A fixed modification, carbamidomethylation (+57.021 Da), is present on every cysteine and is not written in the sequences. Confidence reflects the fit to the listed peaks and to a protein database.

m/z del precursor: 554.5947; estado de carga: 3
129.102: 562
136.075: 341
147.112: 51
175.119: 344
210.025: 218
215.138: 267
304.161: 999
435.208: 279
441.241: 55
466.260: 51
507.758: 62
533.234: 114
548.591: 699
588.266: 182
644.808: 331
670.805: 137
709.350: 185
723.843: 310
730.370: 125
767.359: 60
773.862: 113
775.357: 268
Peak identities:
* 175.119 = y1
* 304.161 = y2
* 533.234 = y4
* 775.357 = y6
* 588.266 = y9^2
* 644.808 = y10^2
* 723.843 = y12^2
* 767.359 = y13^2
* 435.208 = b8-H2O^2
* 670.805 = b12-H2O^2
* 548.591 = prec-H2O^3
* 215.138 = int. TL
Top hit: QSGTLERN(deam)ELNDER - strong
Mods: deamidation on N8
Elemental formula: C65H108N22O29
Calculated mass: 1660.7653 Da
Precursor mass error: -1.8 ppm
Matched intensity: 69%
Taxon: Pseudomonas putida

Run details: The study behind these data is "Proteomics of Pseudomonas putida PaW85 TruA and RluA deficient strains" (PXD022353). The sample was sourced from Pseudomonas putida KT2440. The proteins underwent trypsin digestion. Data acquired on LTQ Orbitrap XL.